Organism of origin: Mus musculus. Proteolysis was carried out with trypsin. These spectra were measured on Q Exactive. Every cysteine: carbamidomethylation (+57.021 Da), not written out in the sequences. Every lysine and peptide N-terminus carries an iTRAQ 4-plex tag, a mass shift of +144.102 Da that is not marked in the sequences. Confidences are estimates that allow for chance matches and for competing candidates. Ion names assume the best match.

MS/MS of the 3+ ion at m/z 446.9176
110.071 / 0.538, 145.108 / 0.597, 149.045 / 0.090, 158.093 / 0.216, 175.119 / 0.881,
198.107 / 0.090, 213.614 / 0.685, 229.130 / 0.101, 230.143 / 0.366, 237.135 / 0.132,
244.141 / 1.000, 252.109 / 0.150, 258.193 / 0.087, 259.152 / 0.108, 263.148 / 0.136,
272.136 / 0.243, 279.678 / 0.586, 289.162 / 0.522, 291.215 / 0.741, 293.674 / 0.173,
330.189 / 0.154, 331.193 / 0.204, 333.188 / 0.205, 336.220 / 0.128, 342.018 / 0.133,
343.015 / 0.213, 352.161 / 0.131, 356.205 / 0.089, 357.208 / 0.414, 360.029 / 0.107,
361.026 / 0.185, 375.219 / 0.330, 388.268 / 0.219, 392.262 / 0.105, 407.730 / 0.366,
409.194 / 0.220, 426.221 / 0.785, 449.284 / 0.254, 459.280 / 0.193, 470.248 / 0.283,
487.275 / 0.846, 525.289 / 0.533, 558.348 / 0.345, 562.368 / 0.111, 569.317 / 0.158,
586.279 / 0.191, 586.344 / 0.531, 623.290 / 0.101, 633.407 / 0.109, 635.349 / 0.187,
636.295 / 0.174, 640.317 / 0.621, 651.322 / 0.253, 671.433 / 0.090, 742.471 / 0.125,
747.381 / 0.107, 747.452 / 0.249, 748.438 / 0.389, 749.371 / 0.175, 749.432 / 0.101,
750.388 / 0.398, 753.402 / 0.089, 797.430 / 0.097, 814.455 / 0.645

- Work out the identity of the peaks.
  175.119 is y(1) +R; 289.162 is y(2) +N; 426.221 is y(3) +H; 213.614 is y(3)(2+); 525.289 is y(4) +V; 263.148 is y(4)(2+); 640.317 is y(5) +D; 753.402 is y(6) +I; 487.275 is b(3) +RGE; 244.141 is b(3)(2+); 586.344 is b(4) +V; 293.674 is b(4)(2+); 814.455 is b(6) +ID; 407.730 is b(6)(2+); 158.093 is y(1)-17; 272.136 is y(2)-17; 409.194 is y(3)-17; 623.290 is y(5)-17; 470.248 is b(3)-17; 569.317 is b(4)-17; 797.430 is b(6)-17; 459.280 is a(3); 558.348 is a(4); 237.135 is internal VH; 252.109 is internal HN; 352.161 is internal DVH; 110.071 is immonium H; 145.108 is intact tag

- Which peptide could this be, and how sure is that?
  RGEVIDVHNR [near certain, 99%]

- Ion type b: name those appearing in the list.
  b3, b4 and b6.